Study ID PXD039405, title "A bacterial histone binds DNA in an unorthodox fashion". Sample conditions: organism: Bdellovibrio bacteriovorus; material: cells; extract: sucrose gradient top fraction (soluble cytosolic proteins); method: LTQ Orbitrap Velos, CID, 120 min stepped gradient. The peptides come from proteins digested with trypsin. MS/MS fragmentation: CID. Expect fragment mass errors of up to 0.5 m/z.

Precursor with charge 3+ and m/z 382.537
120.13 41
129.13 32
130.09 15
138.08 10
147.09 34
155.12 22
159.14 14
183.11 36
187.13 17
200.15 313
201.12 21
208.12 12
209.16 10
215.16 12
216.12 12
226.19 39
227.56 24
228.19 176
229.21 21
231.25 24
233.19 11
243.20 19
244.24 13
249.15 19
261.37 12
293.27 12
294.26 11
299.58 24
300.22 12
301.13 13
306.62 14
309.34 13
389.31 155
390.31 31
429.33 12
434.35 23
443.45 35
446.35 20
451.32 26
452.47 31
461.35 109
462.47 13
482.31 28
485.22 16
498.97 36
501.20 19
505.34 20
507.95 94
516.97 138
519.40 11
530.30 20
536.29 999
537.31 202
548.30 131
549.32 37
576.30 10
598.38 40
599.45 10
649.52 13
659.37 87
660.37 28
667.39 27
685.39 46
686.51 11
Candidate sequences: {"LEHAFSVTNK": "firm, 99%"}
Modifications: none
Bond coverage: 6 of 9
Source protein: Acyl-coenzyme A dehydrogenase (B9G79_08260, A0A1Z3N7Y6)
Protein's organism: Bdellovibrio bacteriovorus
Residues whose order the peaks leave open: H3-A4, V7-N9
Assignments: y1 = 147.09, y4 = 461.35, y4 2+ = 231.25, y5 = 548.30, y8 2+ = 452.47, y9 2+ = 516.97, b4 = 451.32, b5 = 598.38, b6 = 685.39, y1-H2O = 129.13, y5-H2O = 530.30, y9-H2O 2+ = 507.95, b6-H2O = 667.39, immonium F = 120.13, y4 M+1 = 462.47, y5 M+1 = 549.32, b5 M+1 = 599.45, b6 M+1 = 686.51